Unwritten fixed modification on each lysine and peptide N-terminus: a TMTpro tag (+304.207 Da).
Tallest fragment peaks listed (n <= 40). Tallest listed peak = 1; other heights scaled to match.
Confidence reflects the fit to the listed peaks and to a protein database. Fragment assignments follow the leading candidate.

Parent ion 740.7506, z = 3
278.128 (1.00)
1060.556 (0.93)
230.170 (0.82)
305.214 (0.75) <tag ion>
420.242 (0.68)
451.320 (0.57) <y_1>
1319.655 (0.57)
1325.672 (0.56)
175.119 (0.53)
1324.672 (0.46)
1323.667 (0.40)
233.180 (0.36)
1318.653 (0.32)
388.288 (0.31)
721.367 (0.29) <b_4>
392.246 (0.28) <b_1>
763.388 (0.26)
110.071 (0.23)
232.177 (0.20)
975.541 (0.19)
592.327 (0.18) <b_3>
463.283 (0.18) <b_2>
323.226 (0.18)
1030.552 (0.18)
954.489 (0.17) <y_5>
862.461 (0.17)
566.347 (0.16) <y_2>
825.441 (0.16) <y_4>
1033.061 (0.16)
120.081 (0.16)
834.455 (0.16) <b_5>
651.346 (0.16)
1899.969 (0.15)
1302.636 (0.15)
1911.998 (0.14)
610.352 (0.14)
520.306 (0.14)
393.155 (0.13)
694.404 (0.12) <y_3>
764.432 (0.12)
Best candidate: SAEELKEMQDK - 0.99
Modifications: only the fixed ones | Formula: C77[13C]21H165N17[15N]6O31S | Monoisotopic mass: 2219.2289 Da | Matched intensity: 24% | Backbone bonds with an ion: 10 of 10 | Taxon: Homo sapiens | Residues the ladder does not order: none

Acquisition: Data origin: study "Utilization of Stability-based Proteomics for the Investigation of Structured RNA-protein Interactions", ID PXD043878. The sample was taken from Homo sapiens. The sample: strain: LNCaP; material: nuclear lysate. Digest: trypsin. Acquisition details: instrument Orbitrap Exploris 480, fragmentation HCD.